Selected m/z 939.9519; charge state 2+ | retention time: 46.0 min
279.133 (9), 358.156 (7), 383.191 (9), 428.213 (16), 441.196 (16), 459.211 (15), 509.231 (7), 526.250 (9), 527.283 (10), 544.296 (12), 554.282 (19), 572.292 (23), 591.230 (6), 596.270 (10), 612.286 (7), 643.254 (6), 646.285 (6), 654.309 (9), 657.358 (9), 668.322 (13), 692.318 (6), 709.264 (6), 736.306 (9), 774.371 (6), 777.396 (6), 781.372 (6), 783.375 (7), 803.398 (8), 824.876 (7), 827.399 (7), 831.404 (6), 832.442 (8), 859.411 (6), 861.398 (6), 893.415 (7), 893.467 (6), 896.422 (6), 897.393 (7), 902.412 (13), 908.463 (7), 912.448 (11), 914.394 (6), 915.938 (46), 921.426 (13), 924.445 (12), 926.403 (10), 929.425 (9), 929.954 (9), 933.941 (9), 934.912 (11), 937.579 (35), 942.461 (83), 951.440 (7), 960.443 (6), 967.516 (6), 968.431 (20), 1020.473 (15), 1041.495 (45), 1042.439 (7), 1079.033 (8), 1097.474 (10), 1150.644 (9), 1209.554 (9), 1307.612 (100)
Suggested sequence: TLDELPLEADSVSAGM[+15.9949]SK
Certainty: probable, 90%
Modifications: oxidation on M16; Formula: C78H131N19O32S; Error: -1.9 ppm; Share of listed intensity explained: 31%; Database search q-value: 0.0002; Residues whose order the peaks leave open: T1-E4, P6-L7, D10-V12, A14-K18
Peaks accounted for: y13 at 1307.612; b5 at 572.292; y10 at 968.431; b5-H2O at 554.282; b4-H2O at 441.196; b4 at 459.211; a5 at 544.296; y6 at 596.270; y11 at 1097.474; internal PLEAD at 526.250; y13++ at 654.309; y9 at 897.393; y5 at 509.231; b8-H2O at 893.467

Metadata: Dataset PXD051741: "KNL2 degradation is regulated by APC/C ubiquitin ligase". The sample was obtained from Arabidopsis thaliana. Experimental condition: extract: IgG bead affinity purification, in-gel tryptic digest. Digestion was done with trypsin. The spectra were recorded on maXis.